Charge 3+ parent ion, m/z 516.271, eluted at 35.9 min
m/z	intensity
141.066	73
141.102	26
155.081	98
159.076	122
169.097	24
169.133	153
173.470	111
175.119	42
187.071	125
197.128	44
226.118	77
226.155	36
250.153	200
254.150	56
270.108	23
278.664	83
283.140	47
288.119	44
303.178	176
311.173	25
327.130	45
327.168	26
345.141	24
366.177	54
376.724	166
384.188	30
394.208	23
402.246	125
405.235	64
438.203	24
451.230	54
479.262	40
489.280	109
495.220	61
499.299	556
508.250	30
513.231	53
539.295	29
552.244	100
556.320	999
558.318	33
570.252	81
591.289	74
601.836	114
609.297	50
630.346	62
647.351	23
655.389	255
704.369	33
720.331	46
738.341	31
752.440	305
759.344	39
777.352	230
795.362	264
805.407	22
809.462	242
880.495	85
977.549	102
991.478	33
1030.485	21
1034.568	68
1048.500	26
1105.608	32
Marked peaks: y6 556.320 | y5 499.299 | y8 752.440 | b10 795.362 | y7 655.389 | y9 809.462 | b10-H2O 777.352 | y5(2+) 250.153 | y3 303.178 | y8(2+) 376.724 | int. PV-CO 169.133 | b2 187.071 | y4 402.246 | a2 159.076 | y14(2+) 601.836 | y11(2+) 489.280 | y11 977.549 | b7-H2O 552.244 | int. GP 155.081 | y10 880.495 | y6(2+) 278.664 | b7 570.252 | int. GPA 226.118 | y12 1034.568 | y9(2+) 405.235 | y15(2+) 630.346 | b6-H2O 495.220 | int. GPV 254.150 | int. PAGPAG 451.230 | b6 513.231 | int. GPAG 283.140 | b9-H2O 720.331 | b4-H2O 327.130 | b3 288.119 | int. PV 197.128 | y1 175.119 | int. PAGPVG 479.262 | b12 991.478 | y13 1105.608 | b9 738.341 | y6-NH3 539.295 | int. TGPA 327.168 | int. PA-CO 141.102 | b13 1048.500 | int. GPVG 311.173 | int. PA 169.097 | b4 345.141 | b3-H2O 270.108 | int. PAGPA 394.208
Possible sequences: {"GETGPAGPAGPVGPVGAR": "almost certain"}
Modifications: none
Matched intensity: 90%
Bonds covered: 15 of 17
Residues whose order the peaks leave open: G1-E2, G16-A17

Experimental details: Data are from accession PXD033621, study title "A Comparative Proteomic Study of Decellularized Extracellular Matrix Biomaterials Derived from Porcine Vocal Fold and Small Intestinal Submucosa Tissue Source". The material is from Sus scrofa. Sample conditions: material: small intestinal submucosa; treatment: decellularized (commercial). The digest was prepared with trypsin. The experiment used Orbitrap Fusion as its mass spectrometer.